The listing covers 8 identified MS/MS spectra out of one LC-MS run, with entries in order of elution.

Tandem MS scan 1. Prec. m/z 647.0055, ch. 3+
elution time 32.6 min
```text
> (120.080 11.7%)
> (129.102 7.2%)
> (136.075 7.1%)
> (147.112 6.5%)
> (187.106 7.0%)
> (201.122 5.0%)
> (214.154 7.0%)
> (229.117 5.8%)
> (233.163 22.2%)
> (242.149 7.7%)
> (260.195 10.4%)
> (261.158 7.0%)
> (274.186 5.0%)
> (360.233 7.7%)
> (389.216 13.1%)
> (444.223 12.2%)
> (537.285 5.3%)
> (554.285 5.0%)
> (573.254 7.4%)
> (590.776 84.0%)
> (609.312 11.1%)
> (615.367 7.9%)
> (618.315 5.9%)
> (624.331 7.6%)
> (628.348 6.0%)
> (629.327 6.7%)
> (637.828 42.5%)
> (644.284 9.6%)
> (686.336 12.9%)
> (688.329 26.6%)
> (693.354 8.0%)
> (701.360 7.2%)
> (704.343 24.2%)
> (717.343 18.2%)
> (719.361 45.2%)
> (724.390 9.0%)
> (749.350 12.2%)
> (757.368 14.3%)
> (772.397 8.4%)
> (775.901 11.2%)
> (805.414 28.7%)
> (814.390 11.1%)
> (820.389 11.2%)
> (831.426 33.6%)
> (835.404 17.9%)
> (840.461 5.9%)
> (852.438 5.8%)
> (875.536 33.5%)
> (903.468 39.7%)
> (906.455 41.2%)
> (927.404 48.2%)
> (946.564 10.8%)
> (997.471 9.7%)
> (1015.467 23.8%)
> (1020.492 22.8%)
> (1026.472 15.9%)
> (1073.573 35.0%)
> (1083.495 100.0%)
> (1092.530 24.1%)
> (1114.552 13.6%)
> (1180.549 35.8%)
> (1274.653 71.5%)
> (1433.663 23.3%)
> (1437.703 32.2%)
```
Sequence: FIQLYGGSGLAKDEAELK
Confidence: 99%
Could also be: none close
What each peak is: 120.080 -> immonium F; 129.102 -> y1-18; 136.075 -> immonium Y; 147.112 -> y1; 233.163 -> a2; 242.149 -> GLA internal; 260.195 -> y2; 261.158 -> b2; 389.216 -> b3; 609.312 -> y12^2; 637.828 -> y13^2; 686.336 -> y6-18; 704.343 -> y6; 719.361 -> y14^2; 831.426 -> y16-17^2; 903.468 -> y8; 1073.573 -> y10; 1274.653 -> y13; 1437.703 -> y14

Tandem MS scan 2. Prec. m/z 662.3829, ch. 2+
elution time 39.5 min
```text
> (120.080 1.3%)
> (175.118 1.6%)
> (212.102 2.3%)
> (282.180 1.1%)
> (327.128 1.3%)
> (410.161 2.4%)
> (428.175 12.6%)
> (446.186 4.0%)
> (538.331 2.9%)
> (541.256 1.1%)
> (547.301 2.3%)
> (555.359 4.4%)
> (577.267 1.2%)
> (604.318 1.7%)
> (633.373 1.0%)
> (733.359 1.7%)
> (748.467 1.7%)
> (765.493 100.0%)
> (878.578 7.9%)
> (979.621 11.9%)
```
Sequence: DTQTIPIPLAVR
Confidence: 90%
Could also be: none close
What each peak is: 175.118 -> y1; 282.180 -> PLA internal; 327.128 -> b3-18; 428.175 -> b4-18; 446.186 -> b4; 538.331 -> y5-17; 541.256 -> b5-18; 555.359 -> y5; 748.467 -> y7-17; 765.493 -> y7; 878.578 -> y8; 979.621 -> y9

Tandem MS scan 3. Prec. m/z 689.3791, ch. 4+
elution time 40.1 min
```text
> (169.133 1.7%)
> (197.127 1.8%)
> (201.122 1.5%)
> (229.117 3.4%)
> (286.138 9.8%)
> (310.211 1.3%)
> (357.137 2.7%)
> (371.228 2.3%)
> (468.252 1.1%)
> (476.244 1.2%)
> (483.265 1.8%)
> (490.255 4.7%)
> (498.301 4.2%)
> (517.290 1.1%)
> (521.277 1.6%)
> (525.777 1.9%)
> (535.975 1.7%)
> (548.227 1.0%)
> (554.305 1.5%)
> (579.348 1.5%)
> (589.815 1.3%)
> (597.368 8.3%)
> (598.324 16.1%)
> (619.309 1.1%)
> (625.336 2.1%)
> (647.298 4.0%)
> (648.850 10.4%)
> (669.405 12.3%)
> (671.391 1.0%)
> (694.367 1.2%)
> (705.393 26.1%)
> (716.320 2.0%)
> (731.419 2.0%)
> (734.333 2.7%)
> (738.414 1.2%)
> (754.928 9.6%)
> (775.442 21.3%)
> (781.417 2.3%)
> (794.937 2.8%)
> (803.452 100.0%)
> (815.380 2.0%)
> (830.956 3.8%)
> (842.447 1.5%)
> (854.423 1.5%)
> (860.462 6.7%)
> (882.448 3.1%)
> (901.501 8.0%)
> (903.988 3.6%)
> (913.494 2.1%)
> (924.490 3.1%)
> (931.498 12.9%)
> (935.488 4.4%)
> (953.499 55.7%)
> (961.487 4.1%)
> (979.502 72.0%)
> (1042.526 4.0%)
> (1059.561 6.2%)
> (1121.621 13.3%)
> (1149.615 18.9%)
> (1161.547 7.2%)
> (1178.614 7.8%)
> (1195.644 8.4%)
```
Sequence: LRLDVPGSDPVPVLTPLGQESVGRPR
Confidence: 90%
Could also be: none close
What each peak is: 169.133 -> VP-28 internal; 197.127 -> VP internal; 201.122 -> LD-28 internal; 229.117 -> LD internal; 310.211 -> PVL internal; 357.137 -> PGSD internal; 468.252 -> b9-18^2; 498.301 -> b4; 525.777 -> b10^2; 535.975 -> y15^3; 589.815 -> y11-17^2; 597.368 -> b5; 598.324 -> y11^2; 648.850 -> y12^2; 671.391 -> y6; 705.393 -> y13^2; 754.928 -> y14^2; 794.937 -> y15-17^2; 803.452 -> y15^2; 935.488 -> b9-18; 953.499 -> b9; 1121.621 -> a11; 1149.615 -> b11; 1178.614 -> y11-17; 1195.644 -> y11

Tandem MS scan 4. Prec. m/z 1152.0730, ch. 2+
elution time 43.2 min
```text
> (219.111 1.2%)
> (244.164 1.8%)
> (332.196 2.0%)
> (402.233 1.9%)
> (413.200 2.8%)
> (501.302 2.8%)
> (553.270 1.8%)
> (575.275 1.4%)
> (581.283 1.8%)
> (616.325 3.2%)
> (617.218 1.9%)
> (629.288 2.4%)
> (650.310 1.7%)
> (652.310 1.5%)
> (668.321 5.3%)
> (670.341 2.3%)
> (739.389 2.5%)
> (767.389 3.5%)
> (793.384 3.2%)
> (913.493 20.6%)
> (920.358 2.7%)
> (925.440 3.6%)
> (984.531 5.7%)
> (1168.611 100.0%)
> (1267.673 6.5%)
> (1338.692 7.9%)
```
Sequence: AFLAENFGDAVPSAPTVDVSAPK
Confidence: 99%
Could also be: none close
What each peak is: 219.111 -> b2; 244.164 -> y2; 332.196 -> b3; 402.233 -> y4; 413.200 -> PTVD internal; 501.302 -> y5; 616.325 -> y6; 629.288 -> b6-17; 793.384 -> b7; 913.493 -> y9; 984.531 -> y10; 1168.611 -> y12; 1267.673 -> y13

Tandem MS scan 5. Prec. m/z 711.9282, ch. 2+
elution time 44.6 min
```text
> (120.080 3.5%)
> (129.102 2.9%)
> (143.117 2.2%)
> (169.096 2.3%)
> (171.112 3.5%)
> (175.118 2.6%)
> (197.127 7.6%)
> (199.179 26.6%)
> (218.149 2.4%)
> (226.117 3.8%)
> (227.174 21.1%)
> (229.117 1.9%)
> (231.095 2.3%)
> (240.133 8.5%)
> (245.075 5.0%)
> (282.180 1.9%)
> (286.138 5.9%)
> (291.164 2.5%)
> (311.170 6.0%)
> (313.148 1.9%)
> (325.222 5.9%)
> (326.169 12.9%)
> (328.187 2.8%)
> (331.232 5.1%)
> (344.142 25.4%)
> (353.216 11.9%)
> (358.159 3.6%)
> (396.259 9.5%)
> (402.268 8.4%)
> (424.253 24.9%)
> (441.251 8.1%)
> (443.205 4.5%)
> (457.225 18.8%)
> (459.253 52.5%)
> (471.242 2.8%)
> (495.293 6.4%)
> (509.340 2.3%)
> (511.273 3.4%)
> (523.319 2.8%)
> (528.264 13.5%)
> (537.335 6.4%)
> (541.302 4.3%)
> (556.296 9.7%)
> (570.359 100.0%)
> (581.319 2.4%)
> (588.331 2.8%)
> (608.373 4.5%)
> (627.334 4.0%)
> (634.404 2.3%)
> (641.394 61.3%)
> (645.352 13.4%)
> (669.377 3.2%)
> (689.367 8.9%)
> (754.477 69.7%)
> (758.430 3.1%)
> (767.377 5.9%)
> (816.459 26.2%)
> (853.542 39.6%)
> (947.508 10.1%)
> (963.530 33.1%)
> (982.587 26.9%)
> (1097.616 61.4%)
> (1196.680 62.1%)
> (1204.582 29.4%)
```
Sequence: LIVDEVLAPAALAK
Confidence: 99%
Could also be: none close
What each peak is: 129.102 -> y1-18; 169.096 -> AP internal; 199.179 -> a2; 218.149 -> y2; 227.174 -> b2; 229.117 -> EV internal; 240.133 -> APA internal; 245.075 -> DE internal; 282.180 -> LAP internal; 311.170 -> APAA internal; 328.187 -> IVD internal; 331.232 -> y3; 344.142 -> VDE internal; 353.216 -> LAPA internal; 402.268 -> y4; 424.253 -> PAALA internal; 457.225 -> IVDE internal; 570.359 -> y6; 641.394 -> y7; 669.377 -> b6; 754.477 -> y8; 853.542 -> y9; 982.587 -> y10; 1097.616 -> y11; 1196.680 -> y12

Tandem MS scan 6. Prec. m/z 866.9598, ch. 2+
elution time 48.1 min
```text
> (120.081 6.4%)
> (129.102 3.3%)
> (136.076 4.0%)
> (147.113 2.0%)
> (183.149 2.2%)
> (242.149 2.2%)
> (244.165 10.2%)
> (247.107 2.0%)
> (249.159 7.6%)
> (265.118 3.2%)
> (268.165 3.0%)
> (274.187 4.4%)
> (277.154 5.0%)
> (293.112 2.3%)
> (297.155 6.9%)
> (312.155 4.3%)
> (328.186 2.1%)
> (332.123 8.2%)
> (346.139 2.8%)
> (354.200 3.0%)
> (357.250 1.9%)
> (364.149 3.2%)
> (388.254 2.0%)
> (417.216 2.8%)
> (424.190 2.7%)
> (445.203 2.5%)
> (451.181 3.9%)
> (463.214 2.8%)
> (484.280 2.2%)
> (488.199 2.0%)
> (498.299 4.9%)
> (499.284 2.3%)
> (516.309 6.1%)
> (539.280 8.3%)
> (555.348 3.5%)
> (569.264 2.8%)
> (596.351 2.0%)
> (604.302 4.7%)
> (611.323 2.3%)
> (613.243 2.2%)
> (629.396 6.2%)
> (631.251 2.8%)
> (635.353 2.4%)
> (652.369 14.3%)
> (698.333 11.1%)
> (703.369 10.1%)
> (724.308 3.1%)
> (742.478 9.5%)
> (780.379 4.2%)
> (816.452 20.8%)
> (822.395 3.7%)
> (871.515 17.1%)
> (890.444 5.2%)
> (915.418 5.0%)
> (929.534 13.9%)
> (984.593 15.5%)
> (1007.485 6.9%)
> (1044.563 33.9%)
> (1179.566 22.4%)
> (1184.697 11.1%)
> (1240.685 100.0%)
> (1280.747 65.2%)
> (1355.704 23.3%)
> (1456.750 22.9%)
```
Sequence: YLTDPVDIIVQSDVR
Confidence: 99%
Could also be: none close
What each peak is: 136.076 -> immonium Y; 249.159 -> a2; 274.187 -> y2; 277.154 -> b2; 312.155 -> DPV internal; 328.186 -> VDI internal; 604.302 -> y5; 703.369 -> y6; 816.452 -> y7; 929.534 -> y8; 1044.563 -> y9; 1240.685 -> y11; 1355.704 -> y12; 1456.750 -> y13
Likely co-fragmented peptide: DSFTPAQLELIQQLK (2+), giving 147.113 -> y1; 388.254 -> y3; 451.181 -> b4; 516.309 -> y4; 629.396 -> y5; 742.478 -> y6; 871.515 -> y7; 1280.747 -> y11

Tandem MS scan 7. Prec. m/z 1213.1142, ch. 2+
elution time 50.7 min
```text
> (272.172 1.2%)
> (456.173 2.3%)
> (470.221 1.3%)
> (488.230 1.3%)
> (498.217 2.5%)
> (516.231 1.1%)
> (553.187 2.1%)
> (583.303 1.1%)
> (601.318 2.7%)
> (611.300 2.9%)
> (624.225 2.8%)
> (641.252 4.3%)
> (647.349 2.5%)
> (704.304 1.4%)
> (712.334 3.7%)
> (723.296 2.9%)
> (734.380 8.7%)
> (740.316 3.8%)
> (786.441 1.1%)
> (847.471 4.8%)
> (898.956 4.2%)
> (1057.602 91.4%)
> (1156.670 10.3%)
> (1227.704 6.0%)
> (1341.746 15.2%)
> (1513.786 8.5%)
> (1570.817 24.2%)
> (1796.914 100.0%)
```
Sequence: LTEDGLPEGGDNAVPIISFEVPR
Confidence: 99%
Could also be: none close
What each peak is: 272.172 -> y2; 456.173 -> PEGGD internal; 498.217 -> b5-18; 516.231 -> b5; 611.300 -> b6-18; 647.349 -> y5; 734.380 -> y6; 847.471 -> y7; 898.956 -> y17^2; 1057.602 -> y9; 1156.670 -> y10; 1227.704 -> y11; 1341.746 -> y12; 1513.786 -> y14; 1570.817 -> y15; 1796.914 -> y17

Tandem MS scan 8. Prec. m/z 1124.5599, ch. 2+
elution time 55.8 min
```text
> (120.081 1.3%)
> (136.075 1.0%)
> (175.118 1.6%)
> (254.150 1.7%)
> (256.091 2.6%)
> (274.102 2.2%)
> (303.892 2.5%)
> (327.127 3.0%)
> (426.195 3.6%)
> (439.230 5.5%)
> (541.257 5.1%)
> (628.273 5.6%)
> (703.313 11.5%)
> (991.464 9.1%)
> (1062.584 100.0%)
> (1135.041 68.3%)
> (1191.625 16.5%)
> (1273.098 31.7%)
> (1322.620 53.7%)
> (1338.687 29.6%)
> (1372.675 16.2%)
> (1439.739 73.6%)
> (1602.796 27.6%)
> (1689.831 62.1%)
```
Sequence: DTGLTASYTFEPLSNLVYTR
Confidence: 90%
Could also be: none close
What each peak is: 120.081 -> immonium F; 136.075 -> immonium Y; 175.118 -> y1; 256.091 -> b3-18; 274.102 -> b3; 439.230 -> y3; 541.257 -> b6-18; 1062.584 -> y9; 1191.625 -> y10; 1338.687 -> y11; 1439.739 -> y12; 1602.796 -> y13; 1689.831 -> y14

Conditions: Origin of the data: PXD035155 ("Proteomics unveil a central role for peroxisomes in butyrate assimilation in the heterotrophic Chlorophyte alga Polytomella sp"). Species of origin: Polytomella sp. SAG 198.80. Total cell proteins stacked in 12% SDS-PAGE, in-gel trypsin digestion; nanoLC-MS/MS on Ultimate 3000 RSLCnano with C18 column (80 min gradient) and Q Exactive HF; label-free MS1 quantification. The sample: strain: SAG 198.80; material: cells; medium: HAP medium with acetate (1 gC/L); time: exponential growth phase. Cleavage enzyme: trypsin. What were the spectra measured on? Q Exactive HF.